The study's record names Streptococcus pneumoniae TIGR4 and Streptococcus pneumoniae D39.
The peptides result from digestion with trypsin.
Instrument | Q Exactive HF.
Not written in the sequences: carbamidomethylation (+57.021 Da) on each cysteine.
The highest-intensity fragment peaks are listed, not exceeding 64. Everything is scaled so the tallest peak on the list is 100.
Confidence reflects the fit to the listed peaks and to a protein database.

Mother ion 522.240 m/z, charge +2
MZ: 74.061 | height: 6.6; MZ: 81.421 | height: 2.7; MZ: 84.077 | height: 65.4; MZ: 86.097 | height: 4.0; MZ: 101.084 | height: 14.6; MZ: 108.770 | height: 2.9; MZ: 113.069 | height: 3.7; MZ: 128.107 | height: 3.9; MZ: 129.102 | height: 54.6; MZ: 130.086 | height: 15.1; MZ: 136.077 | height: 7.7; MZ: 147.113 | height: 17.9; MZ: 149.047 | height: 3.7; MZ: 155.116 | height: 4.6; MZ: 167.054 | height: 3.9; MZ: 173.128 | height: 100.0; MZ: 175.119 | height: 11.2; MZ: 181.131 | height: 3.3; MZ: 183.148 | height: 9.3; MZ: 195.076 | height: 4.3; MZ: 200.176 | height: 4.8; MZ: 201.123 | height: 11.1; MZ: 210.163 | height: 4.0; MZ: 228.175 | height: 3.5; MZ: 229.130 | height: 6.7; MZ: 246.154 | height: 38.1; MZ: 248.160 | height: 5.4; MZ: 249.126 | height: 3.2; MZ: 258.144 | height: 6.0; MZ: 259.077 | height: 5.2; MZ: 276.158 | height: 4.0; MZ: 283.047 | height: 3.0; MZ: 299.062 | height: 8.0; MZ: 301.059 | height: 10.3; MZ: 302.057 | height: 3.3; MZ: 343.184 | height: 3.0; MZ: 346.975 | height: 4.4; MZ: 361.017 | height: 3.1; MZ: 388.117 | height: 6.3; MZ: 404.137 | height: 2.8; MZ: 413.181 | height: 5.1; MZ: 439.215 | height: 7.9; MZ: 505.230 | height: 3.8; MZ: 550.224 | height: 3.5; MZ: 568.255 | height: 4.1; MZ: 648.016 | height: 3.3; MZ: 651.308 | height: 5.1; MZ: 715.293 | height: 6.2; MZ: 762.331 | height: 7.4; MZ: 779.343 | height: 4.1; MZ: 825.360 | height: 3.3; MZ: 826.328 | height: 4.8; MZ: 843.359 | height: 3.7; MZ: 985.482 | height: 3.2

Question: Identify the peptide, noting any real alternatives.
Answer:
#1 TVQM(ox)EYEK (prob. 99%)

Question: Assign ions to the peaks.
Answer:
147.11 y1
276.16 y2
439.22 y3
568.26 y4
715.29 y5
843.36 y6
201.12 b2
129.10 y1-H2O
130.09 y1-NH3
258.14 y2-H2O
825.36 y6-H2O
826.33 y6-NH3
413.18 y6-H2O^2
74.06 a1
173.13 a2
136.08 Y immonium

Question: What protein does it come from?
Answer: Ketol-acid reductoisomerase (NADP(+)) (ilvC, Q04M32, Streptococcus pneumoniae), residues 2 to 9.

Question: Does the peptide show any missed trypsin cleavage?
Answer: None.